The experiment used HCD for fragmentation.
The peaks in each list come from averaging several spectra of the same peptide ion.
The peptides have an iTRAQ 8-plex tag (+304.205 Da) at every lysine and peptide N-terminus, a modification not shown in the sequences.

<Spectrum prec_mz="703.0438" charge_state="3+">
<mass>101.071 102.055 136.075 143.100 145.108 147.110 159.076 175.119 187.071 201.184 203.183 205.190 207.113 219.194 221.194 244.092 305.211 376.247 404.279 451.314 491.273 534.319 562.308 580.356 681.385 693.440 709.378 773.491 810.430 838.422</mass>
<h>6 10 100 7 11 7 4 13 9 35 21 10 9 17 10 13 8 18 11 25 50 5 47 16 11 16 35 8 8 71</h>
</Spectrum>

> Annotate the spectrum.
immonium Q 101.071, immonium E 102.055, immonium Y 136.075, int. DA-CO 159.076, int. DA 187.071, int. DQ 244.092, tag ion 305.211, b1 376.247, y1 451.314, b2 491.273, a3 534.319, b3 562.308, y2 580.356, a4 681.385, y3 693.440, b4 709.378, a5 810.430, b5 838.422

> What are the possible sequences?
ADAFEYADQVLEK [very high]

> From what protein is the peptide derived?
UPF0603 protein At1g54780, chloroplastic (At1g54780, Q9ZVL6), residues 142 to 154.

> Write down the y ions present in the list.
y1, y2 and y3.

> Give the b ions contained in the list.
b1, b2, b3, b4 and b5.

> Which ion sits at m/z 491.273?
m/z 491.273 is labelled b2, which refers to the first 2 residues (AD), charge 1+.